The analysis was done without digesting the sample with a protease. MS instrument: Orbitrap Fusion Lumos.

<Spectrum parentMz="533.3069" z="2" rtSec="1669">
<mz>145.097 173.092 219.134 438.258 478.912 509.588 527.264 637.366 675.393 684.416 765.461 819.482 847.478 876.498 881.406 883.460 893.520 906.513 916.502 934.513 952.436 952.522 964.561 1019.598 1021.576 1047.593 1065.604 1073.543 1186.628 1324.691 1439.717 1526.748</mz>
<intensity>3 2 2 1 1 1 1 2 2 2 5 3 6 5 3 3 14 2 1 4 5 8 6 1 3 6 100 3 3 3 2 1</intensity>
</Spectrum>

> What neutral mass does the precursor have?
Result 1064.599 Da; calc: (m/z − 1.00728) × 2.

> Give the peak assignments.
145.10 a2 | 173.09 b2 | 219.13 y2 | 438.26 y7-H2O^2 | 637.37 y5 | 684.42 b6 | 765.46 y6 | 819.48 a7 | 847.48 b7 | 876.50 y7-NH3 | 893.52 y7 | 906.51 a8 | 916.50 b8-H2O | 934.51 b8 | 964.56 y8 | 1065.60 p

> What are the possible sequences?
TAQKRVYSL (0.99)

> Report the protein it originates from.
Regulator of G-protein signaling 2 (RGS2, P41220), residues 172 to 180.

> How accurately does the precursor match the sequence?
The error is +1.3 ppm, given a calculated m/z of 533.3062.